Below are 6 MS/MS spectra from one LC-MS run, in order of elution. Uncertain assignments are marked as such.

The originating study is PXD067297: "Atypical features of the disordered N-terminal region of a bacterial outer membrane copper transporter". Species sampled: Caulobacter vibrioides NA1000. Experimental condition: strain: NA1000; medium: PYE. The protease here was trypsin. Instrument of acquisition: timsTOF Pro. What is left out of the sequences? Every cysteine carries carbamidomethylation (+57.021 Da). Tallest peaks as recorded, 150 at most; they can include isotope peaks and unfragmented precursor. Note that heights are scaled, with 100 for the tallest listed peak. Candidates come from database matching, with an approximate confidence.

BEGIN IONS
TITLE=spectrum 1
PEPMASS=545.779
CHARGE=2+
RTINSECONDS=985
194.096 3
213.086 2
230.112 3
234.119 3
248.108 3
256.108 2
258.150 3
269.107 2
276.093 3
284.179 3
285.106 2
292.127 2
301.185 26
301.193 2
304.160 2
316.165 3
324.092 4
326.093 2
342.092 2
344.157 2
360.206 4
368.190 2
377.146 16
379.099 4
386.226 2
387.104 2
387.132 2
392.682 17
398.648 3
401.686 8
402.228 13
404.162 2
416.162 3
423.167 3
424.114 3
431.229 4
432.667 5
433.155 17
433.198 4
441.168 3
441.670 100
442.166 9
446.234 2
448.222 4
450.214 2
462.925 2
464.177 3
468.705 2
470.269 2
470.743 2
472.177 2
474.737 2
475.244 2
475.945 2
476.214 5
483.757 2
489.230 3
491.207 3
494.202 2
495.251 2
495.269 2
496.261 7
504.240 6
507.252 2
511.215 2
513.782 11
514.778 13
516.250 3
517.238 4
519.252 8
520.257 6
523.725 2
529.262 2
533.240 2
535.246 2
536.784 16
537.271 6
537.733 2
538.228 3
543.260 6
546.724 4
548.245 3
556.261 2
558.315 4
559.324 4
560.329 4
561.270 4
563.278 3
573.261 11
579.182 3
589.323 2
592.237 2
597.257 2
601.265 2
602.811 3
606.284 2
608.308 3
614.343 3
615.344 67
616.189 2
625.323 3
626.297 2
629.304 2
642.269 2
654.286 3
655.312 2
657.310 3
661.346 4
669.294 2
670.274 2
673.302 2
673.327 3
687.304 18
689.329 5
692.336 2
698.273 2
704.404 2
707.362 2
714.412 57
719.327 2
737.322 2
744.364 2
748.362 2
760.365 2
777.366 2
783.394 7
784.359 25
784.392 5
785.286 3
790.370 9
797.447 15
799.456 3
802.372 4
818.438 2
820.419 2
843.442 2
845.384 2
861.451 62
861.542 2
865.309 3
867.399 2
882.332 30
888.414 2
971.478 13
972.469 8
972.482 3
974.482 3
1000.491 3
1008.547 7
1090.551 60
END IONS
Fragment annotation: 301.19: y3 +PGK, 402.23: y4 +T, 558.32: y6 +GV, 615.34: y7 +G, 714.41: y8 +V, 861.45: y9 +M(ox), 431.23: y9^2, 495.25: y10^2 +Q, 230.11: b2 +TQ, 377.15: b3 +M(ox), 476.21: b4 +V, 533.24: b5 +G, 689.33: b7 +GV, 790.37: b8 +T, 797.45: y9-64, 843.44: y9-18, 971.48: y10-18, 213.09: b2-17, 625.32: b7-64, 448.22: a4, 513.78: precursor-64^2, 536.78: precursor-18^2, 537.27: precursor-17^2, 1090.55: precursor, 972.48: y10-18 isotope
Sequences that fit: {"TQM(ox)VGGVTPGK": 0.99}
Calculated monoisotopic mass: 1089.5488 Da
Protein match: Succinate--CoA ligase [ADP-forming] subunit alpha (sucD, A0A0H3C3C4)
Measured neutral mass: 1089.543 Da
Order not shown by the fragments: G6-V7, P9-K11

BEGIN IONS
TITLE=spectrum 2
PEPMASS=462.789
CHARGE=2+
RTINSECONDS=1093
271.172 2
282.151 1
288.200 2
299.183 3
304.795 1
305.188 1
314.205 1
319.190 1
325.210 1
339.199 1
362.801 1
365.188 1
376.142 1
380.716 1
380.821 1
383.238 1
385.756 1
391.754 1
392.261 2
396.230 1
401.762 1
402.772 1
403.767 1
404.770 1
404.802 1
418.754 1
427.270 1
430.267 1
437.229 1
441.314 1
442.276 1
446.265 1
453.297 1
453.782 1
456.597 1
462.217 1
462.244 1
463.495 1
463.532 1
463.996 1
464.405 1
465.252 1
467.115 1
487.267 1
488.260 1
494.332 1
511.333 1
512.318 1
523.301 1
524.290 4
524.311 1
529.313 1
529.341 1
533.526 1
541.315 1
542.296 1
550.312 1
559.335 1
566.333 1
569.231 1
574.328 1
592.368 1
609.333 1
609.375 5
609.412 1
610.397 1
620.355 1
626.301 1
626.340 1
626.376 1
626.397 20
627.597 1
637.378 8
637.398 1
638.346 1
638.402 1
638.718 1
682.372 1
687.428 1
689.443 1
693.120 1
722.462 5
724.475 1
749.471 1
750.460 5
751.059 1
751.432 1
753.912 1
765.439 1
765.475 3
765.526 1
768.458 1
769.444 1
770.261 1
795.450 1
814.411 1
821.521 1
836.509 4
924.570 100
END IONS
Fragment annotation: 288.20: y2 +IR, 529.34: y4 +QI, 626.40: y5 +P, 391.75: y6^2 +R, 427.27: y7^2 +A, 299.18: b3 +AAR, 396.23: b4 +P, 524.29: b5 +Q, 637.38: b6 +I, 319.19: b6^2, 750.46: b7 +I, 271.17: y2-17, 511.33: y4-18, 512.32: y4-17, 609.38: y5-17, 305.19: y5-17^2, 765.48: y6-17, 383.24: y6-17^2, 836.51: y7-17, 418.75: y7-17^2, 282.15: b3-17, 620.36: b6-17, 722.46: a7, 453.78: precursor-18^2, 924.57: precursor, 339.20: int. PQI
Sequences that fit: {"AARPQIIR": 0.99}
Calculated monoisotopic mass: 923.5665 Da
Protein match: Parvulin-like PPIase (CCNA_03163, A0A0H3CAX1)
Measured neutral mass: 923.563 Da
Order not shown by the fragments: none

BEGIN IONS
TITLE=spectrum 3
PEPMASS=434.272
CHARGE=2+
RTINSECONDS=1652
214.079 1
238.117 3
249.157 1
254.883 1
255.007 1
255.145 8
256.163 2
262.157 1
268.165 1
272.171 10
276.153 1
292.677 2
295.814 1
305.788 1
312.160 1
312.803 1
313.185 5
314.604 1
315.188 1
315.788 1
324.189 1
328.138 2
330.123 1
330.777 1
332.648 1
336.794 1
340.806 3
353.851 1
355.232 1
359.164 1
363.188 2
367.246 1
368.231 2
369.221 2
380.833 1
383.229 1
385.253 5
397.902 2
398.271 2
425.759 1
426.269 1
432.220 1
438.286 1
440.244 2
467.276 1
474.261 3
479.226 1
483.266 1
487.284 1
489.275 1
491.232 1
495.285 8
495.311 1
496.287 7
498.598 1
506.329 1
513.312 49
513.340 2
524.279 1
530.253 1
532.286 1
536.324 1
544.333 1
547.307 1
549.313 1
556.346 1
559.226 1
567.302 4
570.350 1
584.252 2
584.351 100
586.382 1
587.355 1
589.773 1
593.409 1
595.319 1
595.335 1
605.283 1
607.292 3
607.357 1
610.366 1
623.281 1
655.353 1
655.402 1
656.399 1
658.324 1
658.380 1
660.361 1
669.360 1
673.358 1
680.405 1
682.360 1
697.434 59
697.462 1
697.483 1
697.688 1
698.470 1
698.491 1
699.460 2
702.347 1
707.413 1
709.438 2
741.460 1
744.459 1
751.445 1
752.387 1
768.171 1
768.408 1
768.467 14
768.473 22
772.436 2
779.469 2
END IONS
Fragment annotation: 272.17: y2 +PR, 385.25: y3 +L, 513.31: y4 +Q, 584.35: y5 +A, 292.68: y5^2, 697.43: y6 +I, 768.47: y7 +A, 355.23: b4, 255.15: y2-17, 367.25: y3-18, 368.23: y3-17, 680.41: y6-17, 751.45: y7-17, 425.76: precursor-17^2, 256.16: int. AIA, 313.19: int. IAQ, 426.27: int. IAQL
Sequences that fit: {"VAIAQLPR": 0.99}
Calculated monoisotopic mass: 866.5338 Da
Protein match: Tryptophan 2,3-dioxygenase (kynA, Q9A4E8)
Measured neutral mass: 866.529 Da
Order not shown by the fragments: P7-R8

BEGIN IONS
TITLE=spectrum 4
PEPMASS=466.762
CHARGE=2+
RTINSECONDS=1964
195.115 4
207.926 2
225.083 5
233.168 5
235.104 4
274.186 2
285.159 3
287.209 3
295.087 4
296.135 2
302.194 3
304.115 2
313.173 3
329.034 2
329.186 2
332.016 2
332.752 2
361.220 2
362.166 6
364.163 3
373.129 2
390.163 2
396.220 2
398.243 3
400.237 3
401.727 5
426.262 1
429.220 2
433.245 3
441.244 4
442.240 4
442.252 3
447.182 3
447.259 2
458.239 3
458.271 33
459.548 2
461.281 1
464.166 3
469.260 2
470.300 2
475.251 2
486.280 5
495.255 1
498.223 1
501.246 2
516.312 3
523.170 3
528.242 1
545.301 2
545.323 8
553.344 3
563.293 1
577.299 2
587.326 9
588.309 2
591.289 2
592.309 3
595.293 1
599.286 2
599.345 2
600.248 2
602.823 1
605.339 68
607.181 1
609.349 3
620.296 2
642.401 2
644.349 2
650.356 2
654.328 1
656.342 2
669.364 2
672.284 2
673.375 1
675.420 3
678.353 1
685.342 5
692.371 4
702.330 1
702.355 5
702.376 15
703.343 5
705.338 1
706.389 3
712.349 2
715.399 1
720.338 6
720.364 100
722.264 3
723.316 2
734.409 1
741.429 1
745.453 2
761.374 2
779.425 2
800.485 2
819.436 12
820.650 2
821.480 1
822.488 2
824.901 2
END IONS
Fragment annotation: 274.19: y2 +VR, 361.22: y3 +S, 458.27: y4 +P, 605.34: y5 +F, 720.36: y6 +D, 819.44: y7 +V, 475.25: b4, 441.24: y4-17, 587.33: y5-18, 588.31: y5-17, 702.36: y6-18, 703.34: y6-17, 447.26: a4
Sequences that fit: {"LVDFPSVR": 0.99}
Calculated monoisotopic mass: 931.5127 Da
Protein match: DUF2939 domain-containing protein (CCNA_02608, A0A0H3CA78)
Measured neutral mass: 931.509 Da
Order not shown by the fragments: V7-R8

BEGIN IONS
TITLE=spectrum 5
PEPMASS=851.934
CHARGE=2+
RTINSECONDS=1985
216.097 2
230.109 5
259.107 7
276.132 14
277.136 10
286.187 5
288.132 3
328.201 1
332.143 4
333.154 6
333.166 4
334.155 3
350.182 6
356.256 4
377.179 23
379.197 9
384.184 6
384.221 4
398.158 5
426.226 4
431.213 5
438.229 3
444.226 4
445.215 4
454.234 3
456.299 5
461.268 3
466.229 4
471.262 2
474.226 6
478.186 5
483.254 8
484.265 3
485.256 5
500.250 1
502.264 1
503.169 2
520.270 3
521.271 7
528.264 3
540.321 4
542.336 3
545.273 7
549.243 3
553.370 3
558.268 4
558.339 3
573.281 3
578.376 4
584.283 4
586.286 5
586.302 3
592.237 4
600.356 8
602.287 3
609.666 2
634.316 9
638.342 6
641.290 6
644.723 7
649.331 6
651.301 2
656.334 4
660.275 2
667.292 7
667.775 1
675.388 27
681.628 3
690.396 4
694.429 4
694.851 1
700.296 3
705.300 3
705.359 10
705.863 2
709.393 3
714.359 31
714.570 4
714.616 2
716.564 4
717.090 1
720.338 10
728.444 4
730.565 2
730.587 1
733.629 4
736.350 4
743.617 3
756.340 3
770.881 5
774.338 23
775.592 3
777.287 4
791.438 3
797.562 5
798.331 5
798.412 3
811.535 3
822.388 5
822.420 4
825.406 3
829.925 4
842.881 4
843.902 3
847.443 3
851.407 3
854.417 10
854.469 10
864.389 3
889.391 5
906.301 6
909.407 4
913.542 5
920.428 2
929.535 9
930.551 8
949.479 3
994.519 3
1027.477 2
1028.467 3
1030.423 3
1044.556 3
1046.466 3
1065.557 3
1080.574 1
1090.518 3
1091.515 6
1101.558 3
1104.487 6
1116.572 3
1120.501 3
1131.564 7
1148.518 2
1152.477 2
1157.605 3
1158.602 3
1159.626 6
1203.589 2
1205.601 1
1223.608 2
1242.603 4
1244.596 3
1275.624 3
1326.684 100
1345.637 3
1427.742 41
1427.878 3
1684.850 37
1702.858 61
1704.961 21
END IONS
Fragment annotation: none made
Sequences that fit: unknown
Measured neutral mass: 1701.853 Da

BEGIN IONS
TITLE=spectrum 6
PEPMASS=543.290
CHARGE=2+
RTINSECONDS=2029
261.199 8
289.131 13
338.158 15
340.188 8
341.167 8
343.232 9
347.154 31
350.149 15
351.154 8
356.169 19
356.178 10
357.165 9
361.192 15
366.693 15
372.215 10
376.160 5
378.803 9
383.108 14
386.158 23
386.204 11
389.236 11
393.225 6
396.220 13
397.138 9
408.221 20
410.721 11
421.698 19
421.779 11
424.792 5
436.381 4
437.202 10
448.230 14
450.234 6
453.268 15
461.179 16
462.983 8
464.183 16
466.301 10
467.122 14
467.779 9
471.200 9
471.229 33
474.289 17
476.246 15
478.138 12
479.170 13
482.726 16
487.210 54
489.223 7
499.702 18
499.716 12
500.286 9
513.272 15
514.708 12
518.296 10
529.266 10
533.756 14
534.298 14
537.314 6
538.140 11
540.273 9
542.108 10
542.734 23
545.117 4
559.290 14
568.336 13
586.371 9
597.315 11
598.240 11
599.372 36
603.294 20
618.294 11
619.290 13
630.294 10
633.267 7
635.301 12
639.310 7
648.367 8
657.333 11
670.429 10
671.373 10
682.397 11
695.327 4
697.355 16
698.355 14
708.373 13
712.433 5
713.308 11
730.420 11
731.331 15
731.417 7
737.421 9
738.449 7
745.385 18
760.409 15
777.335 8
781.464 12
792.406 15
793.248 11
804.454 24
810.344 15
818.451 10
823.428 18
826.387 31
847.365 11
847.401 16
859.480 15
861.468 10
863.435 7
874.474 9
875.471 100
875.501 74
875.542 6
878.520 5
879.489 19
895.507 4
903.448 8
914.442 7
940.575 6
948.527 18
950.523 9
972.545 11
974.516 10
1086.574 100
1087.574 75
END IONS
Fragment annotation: 389.24: y3 +EIK, 599.37: y5 +PI, 730.42: y6 +M, 948.53: y8 +AF, 356.17: b3 +HAF, 487.21: b4 +M, 697.36: b6 +PI, 826.39: b7 +E, 372.22: y3-17, 859.48: y7-18, 338.16: b3-18, 534.30: precursor-18^2, 698.36: b6 isotope, 731.42: y6 isotope
Sequences that fit: {"HAFMPIEIK": 0.95}
Calculated monoisotopic mass: 1084.5739 Da
Protein match: Cytochrome c oxidase subunit 2 (coxB, A0A0H3CF54)
Measured neutral mass: 1084.565 Da
Order not shown by the fragments: A2-F3, P5-I6, I8-K9